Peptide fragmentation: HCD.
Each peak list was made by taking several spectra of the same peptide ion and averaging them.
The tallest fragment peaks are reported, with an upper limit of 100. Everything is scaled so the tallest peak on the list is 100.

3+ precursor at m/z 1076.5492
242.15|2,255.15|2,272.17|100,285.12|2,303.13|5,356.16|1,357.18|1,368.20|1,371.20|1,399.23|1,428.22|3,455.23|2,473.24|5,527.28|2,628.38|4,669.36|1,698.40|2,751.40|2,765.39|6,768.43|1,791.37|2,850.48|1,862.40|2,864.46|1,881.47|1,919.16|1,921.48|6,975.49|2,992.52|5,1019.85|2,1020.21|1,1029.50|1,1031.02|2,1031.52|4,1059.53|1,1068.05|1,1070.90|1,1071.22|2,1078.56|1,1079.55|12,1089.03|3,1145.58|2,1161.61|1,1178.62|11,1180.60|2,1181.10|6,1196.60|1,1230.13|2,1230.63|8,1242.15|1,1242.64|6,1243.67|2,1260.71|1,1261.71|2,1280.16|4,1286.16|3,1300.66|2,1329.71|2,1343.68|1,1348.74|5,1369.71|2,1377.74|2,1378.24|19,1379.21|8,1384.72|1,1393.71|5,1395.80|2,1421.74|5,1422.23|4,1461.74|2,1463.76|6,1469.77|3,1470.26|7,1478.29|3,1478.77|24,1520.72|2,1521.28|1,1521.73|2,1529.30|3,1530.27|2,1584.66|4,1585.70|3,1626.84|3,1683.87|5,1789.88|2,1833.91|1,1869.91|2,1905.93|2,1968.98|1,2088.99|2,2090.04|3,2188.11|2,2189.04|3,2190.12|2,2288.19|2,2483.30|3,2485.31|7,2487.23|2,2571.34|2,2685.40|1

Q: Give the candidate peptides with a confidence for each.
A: AVTNSPVVVALDYHN[Deamidated]RDDALSFVDKIDPR (0.99)

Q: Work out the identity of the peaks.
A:
y_2-NH3 255.15
y_2 272.17
internal-TNS-H2O 285.12
internal-TNS 303.13
b_4-H2O 368.20
internal-VALD 399.23
b_5-H2O 455.23
b_5 473.24
y_5 628.38
b_7 669.36
b_8-NH3 751.40
b_8 768.43
b_9-NH3 850.48
y_15^2+ 881.47
b_10-NH3 921.48
b_18-H2O^2+ 975.49
y_27^3+ 1019.85
y_17^2+ 1031.52
y_9-NH3 1059.53
b_20-NH3^2+ 1068.05
precursor-NH3^3+ 1070.90
precursor-NH3^3+ M+1 1071.22
y_18^2+ 1089.03
y_19^2+ 1145.58
y_20^2+ 1181.10
y_21^2+ 1230.63
y_11-NH3 1243.67
y_11 1260.71
y_11 M+1 1261.71
y_22^2+ 1280.16
b_24^2+ 1300.66
b_13 1329.71
y_24-NH3^2+ 1369.71
y_24^2+ 1378.24
y_25^2+ 1421.74
y_25^2+ M+1 1422.23
b_27-H2O^2+ 1469.77
b_27-NH3^2+ 1470.26
b_27^2+ 1478.77
y_27-NH3^2+ 1520.72
y_27^2+ 1529.30
b_23 2485.31